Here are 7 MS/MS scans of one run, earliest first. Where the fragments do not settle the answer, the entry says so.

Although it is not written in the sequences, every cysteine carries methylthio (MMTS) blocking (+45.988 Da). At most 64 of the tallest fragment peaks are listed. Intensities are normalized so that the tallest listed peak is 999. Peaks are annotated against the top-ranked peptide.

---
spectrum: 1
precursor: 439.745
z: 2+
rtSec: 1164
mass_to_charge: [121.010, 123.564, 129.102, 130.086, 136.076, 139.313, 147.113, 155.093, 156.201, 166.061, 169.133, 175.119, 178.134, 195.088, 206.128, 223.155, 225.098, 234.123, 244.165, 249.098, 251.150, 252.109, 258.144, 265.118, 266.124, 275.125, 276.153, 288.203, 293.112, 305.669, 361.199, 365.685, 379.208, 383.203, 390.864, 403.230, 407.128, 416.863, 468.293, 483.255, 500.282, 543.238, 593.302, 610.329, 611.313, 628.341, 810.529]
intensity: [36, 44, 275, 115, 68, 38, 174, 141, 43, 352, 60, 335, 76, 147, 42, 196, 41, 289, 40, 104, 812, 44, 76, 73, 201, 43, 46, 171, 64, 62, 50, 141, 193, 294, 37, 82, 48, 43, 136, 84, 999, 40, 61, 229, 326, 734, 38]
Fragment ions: -
Sequence: no confident match

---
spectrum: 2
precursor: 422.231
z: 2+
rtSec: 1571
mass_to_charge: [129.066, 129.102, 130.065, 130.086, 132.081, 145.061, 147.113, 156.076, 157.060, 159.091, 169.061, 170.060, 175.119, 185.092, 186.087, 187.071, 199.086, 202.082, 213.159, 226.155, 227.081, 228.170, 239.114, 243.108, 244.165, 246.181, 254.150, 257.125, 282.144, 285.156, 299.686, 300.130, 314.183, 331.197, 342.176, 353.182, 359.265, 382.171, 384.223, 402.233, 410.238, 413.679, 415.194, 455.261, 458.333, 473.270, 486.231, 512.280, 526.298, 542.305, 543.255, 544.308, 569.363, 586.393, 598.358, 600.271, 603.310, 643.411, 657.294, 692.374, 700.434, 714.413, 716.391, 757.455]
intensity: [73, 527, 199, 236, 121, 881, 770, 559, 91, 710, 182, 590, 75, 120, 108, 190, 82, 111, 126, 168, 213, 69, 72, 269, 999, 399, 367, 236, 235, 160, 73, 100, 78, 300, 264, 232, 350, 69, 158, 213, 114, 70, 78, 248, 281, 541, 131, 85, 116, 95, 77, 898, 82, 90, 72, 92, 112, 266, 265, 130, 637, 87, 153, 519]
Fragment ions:
129.102	y1-H2O
130.086	y1-NH3
147.113	y1
169.061	b2-H2O
187.071	b2
226.155	y2-H2O
244.165	y2
282.144	b3-H2O
331.197	y3
353.182	b4-H2O
384.223	y4-H2O
402.233	y4
455.261	y5-H2O
473.270	y5
526.298	y6-H2O
544.308	y6
714.413	y8
Sequence: EGIAAASPK
P(correct): 99%
PTMs: none
Backbone bonds with an ion: 8 of 8
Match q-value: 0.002
Apparently also in the isolation window: SGGGQVLVK, charge 2, m/z 422.75; its peaks: b2 145.061, b3 202.082, y2 246.181, y3 359.265, y4 458.333, b6 486.231, y5 586.393, y6 643.411, y7 700.434, y8 757.455

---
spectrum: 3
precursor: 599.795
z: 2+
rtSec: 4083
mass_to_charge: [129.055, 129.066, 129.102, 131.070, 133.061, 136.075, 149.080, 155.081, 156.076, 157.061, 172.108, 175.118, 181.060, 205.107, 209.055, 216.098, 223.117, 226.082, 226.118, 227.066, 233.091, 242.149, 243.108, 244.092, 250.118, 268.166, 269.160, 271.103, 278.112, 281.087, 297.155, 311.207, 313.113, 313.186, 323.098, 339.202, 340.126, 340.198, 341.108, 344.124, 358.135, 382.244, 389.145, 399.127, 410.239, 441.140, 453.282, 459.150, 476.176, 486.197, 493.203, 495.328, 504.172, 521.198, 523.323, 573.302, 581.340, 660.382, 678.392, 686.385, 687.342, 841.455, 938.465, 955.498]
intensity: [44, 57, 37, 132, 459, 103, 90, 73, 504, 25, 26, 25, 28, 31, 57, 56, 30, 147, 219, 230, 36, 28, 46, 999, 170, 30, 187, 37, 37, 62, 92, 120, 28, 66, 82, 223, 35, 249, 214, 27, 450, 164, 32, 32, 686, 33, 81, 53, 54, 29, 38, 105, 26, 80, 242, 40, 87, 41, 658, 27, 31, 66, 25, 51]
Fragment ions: -
Sequence: no peptide assigned

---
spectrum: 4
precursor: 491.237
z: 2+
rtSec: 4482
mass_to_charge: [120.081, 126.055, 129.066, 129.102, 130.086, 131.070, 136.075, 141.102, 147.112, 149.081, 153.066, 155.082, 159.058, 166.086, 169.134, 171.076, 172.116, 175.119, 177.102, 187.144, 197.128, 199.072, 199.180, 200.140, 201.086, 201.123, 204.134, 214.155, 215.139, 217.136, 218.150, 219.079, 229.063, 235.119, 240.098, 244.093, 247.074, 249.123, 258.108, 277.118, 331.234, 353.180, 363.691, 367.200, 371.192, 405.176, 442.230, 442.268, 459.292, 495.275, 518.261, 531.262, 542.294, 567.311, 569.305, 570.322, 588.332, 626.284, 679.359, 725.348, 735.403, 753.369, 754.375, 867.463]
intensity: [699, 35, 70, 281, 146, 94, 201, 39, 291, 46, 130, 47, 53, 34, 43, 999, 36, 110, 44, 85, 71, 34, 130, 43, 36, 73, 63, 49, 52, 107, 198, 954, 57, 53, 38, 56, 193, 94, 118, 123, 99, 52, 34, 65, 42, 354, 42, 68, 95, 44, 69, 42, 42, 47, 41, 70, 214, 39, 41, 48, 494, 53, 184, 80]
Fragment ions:
120.081	immonium F
129.102	y1-H2O
130.086	y1-NH3
147.112	y1
200.140	y2-H2O
201.123	y2-NH3
218.150	y2
219.079	a2
229.063	b2-H2O
240.098	internal EQ-H2O
247.074	b2
249.123	internal FE-CO
258.108	internal EQ
277.118	internal FE
331.234	y3
353.180	internal EQI-H2O
371.192	internal EQI
405.176	internal FEQ
442.230	internal EQIA
442.268	y4-NH3
459.292	y4
518.261	internal FEQI
570.322	y5-H2O
588.332	y5
735.403	y6
Sequence: DMFEQIAK
P(correct): 98%
PTMs: none
Backbone bonds with an ion: 6 of 7
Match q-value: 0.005

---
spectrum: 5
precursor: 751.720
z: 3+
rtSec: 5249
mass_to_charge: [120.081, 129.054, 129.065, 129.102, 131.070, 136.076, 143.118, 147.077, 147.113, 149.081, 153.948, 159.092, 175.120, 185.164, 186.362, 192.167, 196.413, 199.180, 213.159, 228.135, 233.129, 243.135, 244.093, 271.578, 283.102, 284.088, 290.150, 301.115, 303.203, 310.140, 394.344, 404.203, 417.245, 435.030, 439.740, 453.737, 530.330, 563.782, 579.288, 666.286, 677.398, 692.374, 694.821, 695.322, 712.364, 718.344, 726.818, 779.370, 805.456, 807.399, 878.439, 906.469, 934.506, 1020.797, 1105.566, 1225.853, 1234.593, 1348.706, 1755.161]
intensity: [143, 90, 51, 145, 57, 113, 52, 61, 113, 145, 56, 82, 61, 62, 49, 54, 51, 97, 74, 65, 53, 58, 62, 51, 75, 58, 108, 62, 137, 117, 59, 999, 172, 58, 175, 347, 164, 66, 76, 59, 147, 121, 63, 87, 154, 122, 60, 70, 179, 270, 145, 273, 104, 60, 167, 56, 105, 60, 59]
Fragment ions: -
Sequence: no peptide assigned

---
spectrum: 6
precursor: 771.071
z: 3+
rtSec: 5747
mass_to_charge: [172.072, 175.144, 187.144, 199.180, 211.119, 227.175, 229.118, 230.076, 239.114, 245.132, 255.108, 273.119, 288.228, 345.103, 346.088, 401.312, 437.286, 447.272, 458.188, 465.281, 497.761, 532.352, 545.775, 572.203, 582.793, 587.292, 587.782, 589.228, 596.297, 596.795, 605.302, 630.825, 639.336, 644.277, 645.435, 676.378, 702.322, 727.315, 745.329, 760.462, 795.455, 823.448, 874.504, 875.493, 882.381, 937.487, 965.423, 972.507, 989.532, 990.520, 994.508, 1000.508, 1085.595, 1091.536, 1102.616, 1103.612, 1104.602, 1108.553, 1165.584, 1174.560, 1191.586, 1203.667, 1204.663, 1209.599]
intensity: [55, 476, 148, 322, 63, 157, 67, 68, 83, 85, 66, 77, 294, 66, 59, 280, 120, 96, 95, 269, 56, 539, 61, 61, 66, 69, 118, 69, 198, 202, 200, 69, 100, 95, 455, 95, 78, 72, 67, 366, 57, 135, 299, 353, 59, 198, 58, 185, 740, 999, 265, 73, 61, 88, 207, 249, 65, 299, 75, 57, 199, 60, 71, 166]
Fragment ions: -
Sequence: not identified

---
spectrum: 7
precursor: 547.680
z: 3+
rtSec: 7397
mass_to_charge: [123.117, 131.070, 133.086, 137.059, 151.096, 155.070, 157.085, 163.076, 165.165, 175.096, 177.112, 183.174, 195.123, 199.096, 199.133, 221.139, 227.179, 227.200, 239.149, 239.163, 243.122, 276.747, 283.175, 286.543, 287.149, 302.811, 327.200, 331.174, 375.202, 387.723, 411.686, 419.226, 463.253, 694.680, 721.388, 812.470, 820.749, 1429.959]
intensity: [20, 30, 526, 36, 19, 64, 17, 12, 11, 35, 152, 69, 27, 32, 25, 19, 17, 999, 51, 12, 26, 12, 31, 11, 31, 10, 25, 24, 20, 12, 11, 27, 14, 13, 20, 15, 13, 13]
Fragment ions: -
Sequence: no confident match

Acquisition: The biological source of the sample is Marchantia polymorpha. Proteolysis was carried out with trypsin. Acquisition: HCD on Orbitrap Exploris 480.